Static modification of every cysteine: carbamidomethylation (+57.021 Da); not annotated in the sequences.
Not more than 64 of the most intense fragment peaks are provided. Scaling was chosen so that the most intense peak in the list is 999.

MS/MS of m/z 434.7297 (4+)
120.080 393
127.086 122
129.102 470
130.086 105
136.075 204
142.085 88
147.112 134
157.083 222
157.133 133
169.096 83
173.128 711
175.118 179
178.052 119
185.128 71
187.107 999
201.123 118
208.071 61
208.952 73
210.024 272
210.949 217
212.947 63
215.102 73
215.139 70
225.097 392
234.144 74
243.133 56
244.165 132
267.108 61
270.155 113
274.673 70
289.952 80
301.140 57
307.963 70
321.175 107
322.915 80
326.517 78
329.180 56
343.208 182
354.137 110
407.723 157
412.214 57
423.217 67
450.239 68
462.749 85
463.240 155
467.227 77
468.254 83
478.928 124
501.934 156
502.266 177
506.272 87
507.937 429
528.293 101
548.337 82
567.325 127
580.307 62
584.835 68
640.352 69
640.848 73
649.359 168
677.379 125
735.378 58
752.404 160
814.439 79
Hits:
1) DVSHEIIQHEVKSSK 99%
Elemental formula: C74H122N22O26
Error: -0.2 ppm
Explained intensity: 43%
Bond coverage: 11 of 14
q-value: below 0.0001
Organism: Homo sapiens
Neutral mass: 1734.890 Da
Fragment assignments: 147.11 y_1, 234.14 y_2, 321.18 y_3, 548.34 y_5, 274.67 y_5^2, 677.38 y_6, 814.44 y_7, 407.72 y_7^2, 528.29 y_9^2, 584.84 y_10^2, 649.36 y_11^2, 478.93 y_12^3, 507.94 y_13^3, 215.10 b_2, 129.10 y_1-H2O, 130.09 y_1-NH3, 462.75 y_8-H2O^2, 463.24 y_8-NH3^2, 640.35 y_11-H2O^2, 640.85 y_11-NH3^2, 752.40 y_13-H2O^2, 187.11 a_2, 354.14 int. SHE, 467.23 int. SHEI

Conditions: Species listed for the study: Homo sapiens and Mus musculus. Protease for the digest: trypsin. Spectrometer: Q Exactive.